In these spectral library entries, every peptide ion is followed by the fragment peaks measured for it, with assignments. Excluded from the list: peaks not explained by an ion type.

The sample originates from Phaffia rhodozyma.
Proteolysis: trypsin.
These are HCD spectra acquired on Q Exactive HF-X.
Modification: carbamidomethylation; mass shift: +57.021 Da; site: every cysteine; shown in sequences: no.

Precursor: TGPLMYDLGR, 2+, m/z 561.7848
127.087 49 internal GP-CO
131.081 56 a2
136.076 46 immonium Y
143.118 34 internal LG-CO
155.081 95 internal GP
159.076 73 b2
171.114 22 internal LG
175.119 100 y1
183.149 469 internal PL-CO
201.123 31 internal DL-CO
211.144 298 internal PL
228.134 65 a3
229.118 22 internal DL
232.140 54 y2
238.118 46 b3-H2O
256.129 205 b3
268.165 60 internal GPL
286.140 21 internal DLG
341.218 152 a4
342.186 31 internal PLM
345.224 392 y3
351.202 27 b4-H2O
369.213 78 b4
410.138 24 internal MYD
460.251 163 y4
482.243 28 b5-H2O
482.750 275 y8^2+
500.253 20 b5
552.780 40 precursor-H2O^2+
623.315 647 y5
754.355 999 y6
867.439 399 y7
964.492 105 y8
1021.510 23 y9
How sure: confident, 99%